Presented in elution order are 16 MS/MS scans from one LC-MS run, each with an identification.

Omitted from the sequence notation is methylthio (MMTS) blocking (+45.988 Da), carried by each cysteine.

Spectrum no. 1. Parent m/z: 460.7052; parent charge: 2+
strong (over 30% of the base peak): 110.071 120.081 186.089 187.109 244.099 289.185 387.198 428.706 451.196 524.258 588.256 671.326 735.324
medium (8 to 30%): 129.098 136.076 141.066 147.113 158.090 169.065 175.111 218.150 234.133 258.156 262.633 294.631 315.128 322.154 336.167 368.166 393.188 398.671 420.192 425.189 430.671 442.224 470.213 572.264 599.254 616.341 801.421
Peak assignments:
| m/z | ion |
|---|---|
| 186.089 | b2+ |
| 588.256 | y4+ |
| 428.706 | precursor-CH4SO++ |
| 524.258 | y4-CH4SO+ |
| 451.196 | y3+ |
| 735.324 | y5+ |
| 671.326 | y5-CH4SO+ |
| 110.071 | immonium H |
| 387.198 | y3-CH4SO+ |
| 120.081 | immonium F |
| 425.189 | y6++ |
| 368.166 | y5++ |
| 322.154 | y2+ |
| 294.631 | y4++ |
| 258.156 | y2-CH4SO+ |
| 336.167 | y5-CH4SO++ |
| 158.090 | a2+ |
| 393.188 | y6-CH4SO++ |
| 262.633 | y4-CH4SO++ |
| 599.254 | b5+ |
| 470.213 | b4+ |
Assignment: ANFHEM[+15.9949]R, 99%

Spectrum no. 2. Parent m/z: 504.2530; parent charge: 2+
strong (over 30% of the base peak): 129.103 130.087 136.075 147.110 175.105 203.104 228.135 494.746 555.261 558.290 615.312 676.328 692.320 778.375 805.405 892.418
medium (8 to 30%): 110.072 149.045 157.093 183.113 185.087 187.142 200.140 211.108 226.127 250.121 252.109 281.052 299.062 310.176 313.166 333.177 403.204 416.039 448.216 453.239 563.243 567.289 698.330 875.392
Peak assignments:
| m/z | ion |
|---|---|
| 692.320 | y5+ |
| 805.405 | y6+ |
| 130.087 | y1-NH3+ |
| 129.103 | y1-H2O+ |
| 203.104 | b2+ |
| 136.075 | immonium Y |
| 555.261 | y4+ |
| 698.330 | b6+ |
| 310.176 | y2+ |
| 403.204 | y6++ |
| 110.072 | immonium H |
| 567.289 | b5+ |
Assignment: TTIHNMYK, 99%

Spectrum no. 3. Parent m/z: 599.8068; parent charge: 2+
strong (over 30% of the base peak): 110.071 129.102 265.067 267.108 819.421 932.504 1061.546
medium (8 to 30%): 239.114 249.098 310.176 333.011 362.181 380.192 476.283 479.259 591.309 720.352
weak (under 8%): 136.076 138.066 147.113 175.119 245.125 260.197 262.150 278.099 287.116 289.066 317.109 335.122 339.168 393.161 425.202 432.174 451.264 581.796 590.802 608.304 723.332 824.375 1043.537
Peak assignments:
| m/z | ion |
|---|---|
| 932.504 | y8+ |
| 267.108 | b2+ |
| 110.071 | immonium H |
| 1061.546 | y9+ |
| 819.421 | y7+ |
| 239.114 | a2+ |
| 720.352 | y6+ |
| 380.192 | b3+ |
| 476.283 | y4+ |
| 362.181 | b3-H2O+ |
| 249.098 | b2-H2O+ |
| 591.309 | y5+ |
| 479.259 | b4+ |
| 723.332 | b6+ |
| 175.119 | y1+ |
| 590.802 | precursor-H2O++ |
| 1043.537 | y9-H2O+ |
| 608.304 | b5+ |
| 245.125 | y2-NH3+ |
| 451.264 | a4+ |
| 824.375 | b7+ |
| 262.150 | y2+ |
Assignment: HELVEDTISR, 99%

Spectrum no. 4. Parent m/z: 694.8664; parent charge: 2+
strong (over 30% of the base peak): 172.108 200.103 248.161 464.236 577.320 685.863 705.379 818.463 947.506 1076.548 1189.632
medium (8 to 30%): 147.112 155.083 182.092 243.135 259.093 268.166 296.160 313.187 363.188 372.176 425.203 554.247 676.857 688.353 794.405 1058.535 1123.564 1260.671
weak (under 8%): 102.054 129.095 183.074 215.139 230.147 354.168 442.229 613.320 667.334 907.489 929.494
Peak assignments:
| m/z | ion |
|---|---|
| 685.863 | precursor-H2O++ |
| 1076.548 | y9+ |
| 947.506 | y8+ |
| 248.161 | y2+ |
| 200.103 | b2+ |
| 464.236 | y4+ |
| 1189.632 | y10+ |
| 818.463 | y7+ |
| 172.108 | a2+ |
| 705.379 | y6+ |
| 577.320 | y5+ |
| 313.187 | b3+ |
| 296.160 | b3-NH3+ |
| 243.135 | int. LE |
| 182.092 | b2-H2O+ |
| 363.188 | y3+ |
| 554.247 | b5-NH3+ |
| 425.203 | b4-NH3+ |
| 259.093 | int. EE |
| 372.176 | int. LEE |
| 1123.564 | b10-H2O+ |
| 688.353 | y6-NH3+ |
| 1058.535 | y9-H2O+ |
| 147.112 | y1+ |
| 1260.671 | y11+ |
| 794.405 | b7-H2O+ |
| 929.494 | y8-H2O+ |
| 667.334 | b6-NH3+ |
| 102.054 | immonium E |
| 183.074 | b2-NH3+ |
| 215.139 | int. IT |
| 442.229 | b4+ |
| 907.489 | b8-H2O+ |
| 354.168 | int. LEE-H2O |
| 230.147 | y2-H2O+ |
Assignment: QALEELQITDTK, 99%

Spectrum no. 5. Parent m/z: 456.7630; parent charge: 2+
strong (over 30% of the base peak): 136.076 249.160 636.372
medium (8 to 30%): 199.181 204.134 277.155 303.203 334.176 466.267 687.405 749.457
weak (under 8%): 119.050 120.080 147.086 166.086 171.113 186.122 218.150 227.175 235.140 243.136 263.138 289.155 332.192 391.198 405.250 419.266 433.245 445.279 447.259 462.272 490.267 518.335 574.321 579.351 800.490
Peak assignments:
| m/z | ion |
|---|---|
| 136.076 | immonium Y |
| 249.160 | a2+ |
| 636.372 | y6+ |
| 334.176 | b3+ |
| 204.134 | y2+ |
| 303.203 | y3+ |
| 749.457 | y7+ |
| 277.155 | b2+ |
| 466.267 | y4+ |
| 433.245 | int. GLYV |
| 579.351 | y5+ |
| 447.259 | b4+ |
| 419.266 | a4+ |
| 171.113 | int. LG |
| 263.138 | int. YV |
Assignment: YLGLYVGK, 99%

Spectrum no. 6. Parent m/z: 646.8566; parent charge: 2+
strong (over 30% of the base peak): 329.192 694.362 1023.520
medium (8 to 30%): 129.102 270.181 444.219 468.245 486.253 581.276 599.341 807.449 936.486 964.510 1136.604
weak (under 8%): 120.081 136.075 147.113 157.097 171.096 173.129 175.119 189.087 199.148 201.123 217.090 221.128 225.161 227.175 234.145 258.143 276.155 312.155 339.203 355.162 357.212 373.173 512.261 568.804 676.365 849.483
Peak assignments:
| m/z | ion |
|---|---|
| 329.192 | y3+ |
| 1023.520 | y9+ |
| 694.362 | y6+ |
| 581.276 | y5+ |
| 964.510 | b9+ |
| 807.449 | y7+ |
| 129.102 | a2+ |
| 270.181 | b3+ |
| 444.219 | y4+ |
| 936.486 | y8+ |
| 468.245 | b5-H2O+ |
| 486.253 | b5+ |
| 599.341 | b6+ |
| 1136.604 | y10+ |
| 157.097 | b2+ |
| 227.175 | int. II |
| 849.483 | b8+ |
| 357.212 | b4+ |
| 201.123 | int. IS |
| 175.119 | y1+ |
| 568.804 | y10++ |
| 512.261 | y9++ |
| 339.203 | b4-H2O+ |
| 173.129 | int. IS-CO |
Assignment: GVISEIIHDPGR, 90%

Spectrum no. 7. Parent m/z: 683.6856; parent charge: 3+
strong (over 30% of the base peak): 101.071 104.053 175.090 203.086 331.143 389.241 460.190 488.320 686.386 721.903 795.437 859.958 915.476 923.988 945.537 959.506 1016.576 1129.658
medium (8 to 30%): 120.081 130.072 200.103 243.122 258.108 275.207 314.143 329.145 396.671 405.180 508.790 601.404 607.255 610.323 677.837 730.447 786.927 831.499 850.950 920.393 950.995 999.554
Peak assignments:
| m/z | ion |
|---|---|
| 175.090 | a2+ |
| 1016.576 | y9+ |
| 795.437 | y14++ |
| 859.958 | y15++ |
| 945.537 | y8+ |
| 203.086 | b2+ |
| 721.903 | y13++ |
| 104.053 | immonium M |
| 915.476 | y16-NH3++ |
| 331.143 | b3+ |
| 101.071 | immonium Q |
| 959.506 | y17++ |
| 923.988 | y16++ |
| 1129.658 | y10+ |
| 460.190 | b4+ |
| 686.386 | y12++ |
| 488.320 | y4+ |
| 258.108 | int. QE |
| 200.103 | int. AQ |
| 831.499 | y7+ |
| 850.950 | y15-H2O++ |
| 601.404 | y5+ |
| 730.447 | y6+ |
| 920.393 | b8+ |
| 120.081 | immonium F |
| 999.554 | y9-NH3+ |
| 329.145 | int. AQE |
| 508.790 | y9++ |
| 405.180 | int. QEF |
| 786.927 | y14-NH3++ |
| 950.995 | y17-NH3++ |
| 275.207 | y2+ |
| 607.255 | b5+ |
Assignment: MAQEFANQLANTEIVNKK, 99%

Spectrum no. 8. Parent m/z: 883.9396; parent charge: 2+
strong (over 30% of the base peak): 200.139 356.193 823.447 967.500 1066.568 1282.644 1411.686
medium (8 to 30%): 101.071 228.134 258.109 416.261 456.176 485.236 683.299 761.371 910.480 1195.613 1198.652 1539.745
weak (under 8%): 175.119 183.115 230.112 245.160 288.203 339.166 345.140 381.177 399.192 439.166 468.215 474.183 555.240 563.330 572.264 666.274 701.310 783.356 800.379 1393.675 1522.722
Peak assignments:
| m/z | ion |
|---|---|
| 967.500 | y8+ |
| 200.139 | a2+ |
| 823.447 | y6+ |
| 1282.644 | y11+ |
| 1066.568 | y9+ |
| 1411.686 | y12+ |
| 356.193 | b3+ |
| 228.134 | b2+ |
| 258.109 | int. QE |
| 910.480 | y7+ |
| 1195.613 | y10+ |
| 485.236 | b4+ |
| 1539.745 | y13+ |
| 761.371 | y13-H2O++ |
| 683.299 | b6-H2O+ |
| 101.071 | immonium Q |
| 416.261 | y3+ |
| 345.140 | int. QES |
| 563.330 | y4+ |
| 175.119 | y1+ |
| 701.310 | b6+ |
| 288.203 | y2+ |
| 474.183 | int. QESE |
| 572.264 | b5+ |
| 555.240 | b5-NH3+ |
| 800.379 | b7+ |
| 339.166 | b3-NH3+ |
| 230.112 | int. QE-CO |
| 1522.722 | y13-NH3+ |
| 783.356 | b7-NH3+ |
| 1393.675 | y12-H2O+ |
Assignment: NIQESEVGSPYFQLR, 99%

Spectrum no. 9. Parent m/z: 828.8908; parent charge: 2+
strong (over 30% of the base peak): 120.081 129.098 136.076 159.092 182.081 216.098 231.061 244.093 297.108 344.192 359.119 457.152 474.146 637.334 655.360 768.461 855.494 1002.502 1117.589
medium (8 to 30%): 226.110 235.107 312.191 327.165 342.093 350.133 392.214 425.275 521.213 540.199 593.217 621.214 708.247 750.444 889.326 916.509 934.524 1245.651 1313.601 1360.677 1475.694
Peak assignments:
| m/z | ion |
|---|---|
| 136.076 | immonium Y |
| 768.461 | b7+ |
| 182.081 | y1+ |
| 244.093 | int. DQ |
| 297.108 | y2+ |
| 359.119 | int. DQD |
| 216.098 | b2+ |
| 474.146 | int. DQDD |
| 1117.589 | b10+ |
| 855.494 | b8+ |
| 344.192 | b3+ |
| 231.061 | int. DD |
| 120.081 | immonium F |
| 425.275 | int. PTIL |
| 1360.677 | b12+ |
| 889.326 | y7+ |
| 540.199 | y4+ |
| 750.444 | b7-H2O+ |
| 327.165 | b3-NH3+ |
| 350.133 | int. SFD |
| 312.191 | int. PTI |
| 1313.601 | y11+ |
| 1245.651 | b11+ |
| 235.107 | int. SF |
| 1475.694 | b13+ |
Assignment: TNKPTILSFDQDDY, 99%

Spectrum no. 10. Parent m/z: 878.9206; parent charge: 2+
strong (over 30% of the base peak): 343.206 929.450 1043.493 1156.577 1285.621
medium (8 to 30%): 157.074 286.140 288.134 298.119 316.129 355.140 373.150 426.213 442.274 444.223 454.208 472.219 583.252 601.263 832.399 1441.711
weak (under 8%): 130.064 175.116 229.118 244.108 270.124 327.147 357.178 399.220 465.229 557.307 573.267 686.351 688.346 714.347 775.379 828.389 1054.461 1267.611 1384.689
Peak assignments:
| m/z | ion |
|---|---|
| 929.450 | y9+ |
| 1043.493 | y10+ |
| 1285.621 | y12+ |
| 343.206 | y3+ |
| 1156.577 | y11+ |
| 373.150 | b3+ |
| 454.208 | b4-H2O+ |
| 442.274 | y4+ |
| 1441.711 | y14+ |
| 583.252 | b5-H2O+ |
| 298.119 | b2-H2O+ |
| 355.140 | b3-H2O+ |
| 288.134 | a2+ |
| 472.219 | b4+ |
| 601.263 | b5+ |
| 286.140 | int. GVE |
| 316.129 | b2+ |
| 444.223 | a4+ |
| 832.399 | y8+ |
| 714.347 | b6+ |
| 557.307 | y5+ |
| 828.389 | b7+ |
| 465.229 | y9++ |
| 688.346 | y6+ |
| 1384.689 | y13+ |
| 775.379 | y7+ |
| 229.118 | int. VE |
| 686.351 | a6+ |
| 573.267 | a5+ |
| 357.178 | int. EIN |
| 244.108 | int. WG |
| 1267.611 | y12-H2O+ |
Assignment: EWGVEINPGSMDVPAR, 99%

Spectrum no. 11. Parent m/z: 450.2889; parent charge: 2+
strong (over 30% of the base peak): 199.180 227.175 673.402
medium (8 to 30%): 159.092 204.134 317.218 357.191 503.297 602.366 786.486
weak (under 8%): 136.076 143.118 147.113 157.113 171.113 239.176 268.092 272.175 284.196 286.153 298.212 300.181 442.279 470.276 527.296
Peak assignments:
| m/z | ion |
|---|---|
| 199.180 | a2+ |
| 673.402 | y6+ |
| 227.175 | b2+ |
| 357.191 | int. AVW |
| 503.297 | y4+ |
| 786.486 | y7+ |
| 317.218 | y3+ |
| 204.134 | y2+ |
| 602.366 | y5+ |
| 159.092 | immonium W |
| 470.276 | int. LAVW |
| 298.212 | b3+ |
| 171.113 | int. AV |
| 284.196 | int. LAV |
| 286.153 | int. VW |
| 143.118 | int. AV-CO |
| 147.113 | y1+ |
Assignment: LLAVWLGK, 99%

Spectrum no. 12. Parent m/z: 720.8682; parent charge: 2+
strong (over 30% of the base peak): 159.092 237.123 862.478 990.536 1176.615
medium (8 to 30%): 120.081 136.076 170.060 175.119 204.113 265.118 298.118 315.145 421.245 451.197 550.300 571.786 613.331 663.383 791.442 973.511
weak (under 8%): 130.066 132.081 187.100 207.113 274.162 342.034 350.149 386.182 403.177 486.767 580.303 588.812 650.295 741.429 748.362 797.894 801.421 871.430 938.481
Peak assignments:
| m/z | ion |
|---|---|
| 159.092 | immonium W |
| 237.123 | a2+ |
| 862.478 | y7+ |
| 990.536 | y8+ |
| 1176.615 | y9+ |
| 791.442 | y6+ |
| 315.145 | int. WQ |
| 265.118 | b2+ |
| 663.383 | y5+ |
| 973.511 | y8-NH3+ |
| 550.300 | y4+ |
| 175.119 | y1+ |
| 120.081 | immonium F |
| 451.197 | b3+ |
| 136.076 | immonium Y |
| 588.812 | y9++ |
| 580.303 | y9-NH3++ |
| 350.149 | int. YW |
| 386.182 | int. WQA |
| 486.767 | y8-H2O++ |
| 650.295 | b5+ |
Assignment: TYWQAQLEFVR, 99%

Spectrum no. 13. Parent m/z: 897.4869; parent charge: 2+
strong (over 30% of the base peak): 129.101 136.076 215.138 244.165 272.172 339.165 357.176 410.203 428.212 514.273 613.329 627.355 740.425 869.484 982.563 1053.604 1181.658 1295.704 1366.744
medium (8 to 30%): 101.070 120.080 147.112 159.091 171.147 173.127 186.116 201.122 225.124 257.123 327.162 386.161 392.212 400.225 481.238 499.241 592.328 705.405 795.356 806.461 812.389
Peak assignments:
| m/z | ion |
|---|---|
| 1053.604 | y9+ |
| 1295.704 | y11+ |
| 982.563 | y8+ |
| 869.484 | y7+ |
| 272.172 | y2+ |
| 1366.744 | y12+ |
| 514.273 | y4+ |
| 627.355 | y5+ |
| 1181.658 | y10+ |
| 357.176 | b3+ |
| 339.165 | b3-H2O+ |
| 410.203 | b4-H2O+ |
| 215.138 | a2+ |
| 428.212 | b4+ |
| 795.356 | b8-NH3+ |
| 400.225 | y3+ |
| 101.070 | immonium Q |
| 812.389 | b8+ |
| 481.238 | b5-H2O+ |
| 225.124 | b2-H2O+ |
| 257.123 | int. NAA |
Assignment: EINAANQALELLNQPR, 90%

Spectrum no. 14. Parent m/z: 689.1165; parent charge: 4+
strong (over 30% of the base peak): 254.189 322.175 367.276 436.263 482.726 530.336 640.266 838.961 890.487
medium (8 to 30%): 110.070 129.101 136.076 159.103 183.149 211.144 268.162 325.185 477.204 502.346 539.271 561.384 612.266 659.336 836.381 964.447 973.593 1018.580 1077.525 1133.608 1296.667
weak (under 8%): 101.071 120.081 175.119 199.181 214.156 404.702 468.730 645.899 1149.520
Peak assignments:
| m/z | ion |
|---|---|
| 838.961 | y14++ |
| 890.487 | y7+ |
| 640.266 | b5+ |
| 482.726 | b8++ |
| 136.076 | immonium Y |
| 964.447 | b8+ |
| 1077.525 | b9+ |
| 183.149 | int. LP-CO |
| 477.204 | b4+ |
| 325.185 | int. PVQ |
| 836.381 | b7+ |
| 1018.580 | y8+ |
| 1296.667 | y10+ |
| 659.336 | int. PIGLYD |
| 1133.608 | y9+ |
| 539.271 | b9++ |
| 110.070 | immonium H |
| 211.144 | int. LP |
| 612.266 | a5+ |
| 175.119 | y1+ |
| 120.081 | immonium F |
| 101.071 | immonium Q |
Assignment: HMAHYPVQLPIGLYDKPWSFVVR, 90%

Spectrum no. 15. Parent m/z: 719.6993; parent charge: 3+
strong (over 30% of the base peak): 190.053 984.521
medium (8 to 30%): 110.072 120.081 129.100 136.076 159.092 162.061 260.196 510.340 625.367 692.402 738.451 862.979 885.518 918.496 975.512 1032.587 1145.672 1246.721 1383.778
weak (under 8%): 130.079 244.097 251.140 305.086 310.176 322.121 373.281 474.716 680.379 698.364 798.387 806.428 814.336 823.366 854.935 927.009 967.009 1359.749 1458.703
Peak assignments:
| m/z | ion |
|---|---|
| 190.053 | b1+ |
| 984.521 | y16++ |
| 1032.587 | y8+ |
| 975.512 | y16-H2O++ |
| 885.518 | y7+ |
| 110.072 | immonium H |
| 120.081 | immonium F |
| 1246.721 | y10+ |
| 510.340 | y4+ |
| 862.979 | y14++ |
| 918.496 | y15-NH3++ |
| 625.367 | y5+ |
| 738.451 | y6+ |
| 1145.672 | y9+ |
| 1383.778 | y11+ |
| 260.196 | y2+ |
| 698.364 | precursor-CH4SO+++ |
| 927.009 | y15++ |
| 373.281 | y3+ |
Assignment: [+42.0106]-M[+15.9949]DQNNLHTLFFIDHILK, 99%

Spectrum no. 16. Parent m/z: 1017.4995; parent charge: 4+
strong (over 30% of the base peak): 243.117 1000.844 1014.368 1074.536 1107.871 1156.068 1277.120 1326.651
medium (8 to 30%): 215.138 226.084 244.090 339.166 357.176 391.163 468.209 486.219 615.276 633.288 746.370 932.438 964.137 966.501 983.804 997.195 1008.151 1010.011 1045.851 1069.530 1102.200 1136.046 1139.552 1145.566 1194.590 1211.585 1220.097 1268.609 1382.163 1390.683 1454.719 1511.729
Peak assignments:
| m/z | ion |
|---|---|
| 1277.120 | y21++ |
| 1156.068 | y19++ |
| 1326.651 | y22++ |
| 1074.536 | y18++ |
| 1107.871 | y28+++ |
| 1010.011 | y17++ |
| 1145.566 | y29+++ |
| 468.209 | b4-H2O+ |
| 1390.683 | y23++ |
| 339.166 | b3-H2O+ |
| 215.138 | a2+ |
| 1220.097 | y20++ |
| 633.288 | b5+ |
| 1008.151 | y25+++ |
| 1045.851 | y26+++ |
| 1194.590 | y30+++ |
| 486.219 | b4+ |
| 615.276 | b5-H2O+ |
| 1268.609 | y21-NH3++ |
| 1511.729 | y25++ |
| 391.163 | int. NEF |
| 932.438 | b8+ |
| 357.176 | b3+ |
| 1069.530 | y27+++ |
| 746.370 | b6+ |
| 1211.585 | y20-NH3++ |
| 1382.163 | y23-NH3++ |
| 1454.719 | y24++ |
| 966.501 | y16++ |
Assignment: ELNEFIDALNQQVNQYESSQQEIKDEIQSLKEEK, 90%

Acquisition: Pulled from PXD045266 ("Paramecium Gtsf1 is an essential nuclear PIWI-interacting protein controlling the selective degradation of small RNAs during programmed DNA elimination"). The origin of the sample is Paramecium triaurelia. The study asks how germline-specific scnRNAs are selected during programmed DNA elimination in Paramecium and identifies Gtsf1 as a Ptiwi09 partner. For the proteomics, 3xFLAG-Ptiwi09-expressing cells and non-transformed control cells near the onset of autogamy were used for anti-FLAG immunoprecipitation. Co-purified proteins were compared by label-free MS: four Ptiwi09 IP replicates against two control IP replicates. Anti-FLAG M2 agarose IP of whole-cell lysates; on-bead TCEP/MMTS reduction-alkylation and trypsin digestion; nano-LC RP-18 (0-35% ACN, 160 min) on an Orbitrap Elite with data-dependent MS/MS; label-free quantification. Conditions of this sample: strain: 51; material: whole cells; time: about 1.5 h before onset of autogamy; extract: anti-FLAG immunoprecipitation. Protease for the digest: trypsin. Spectrometer: LTQ Orbitrap Elite.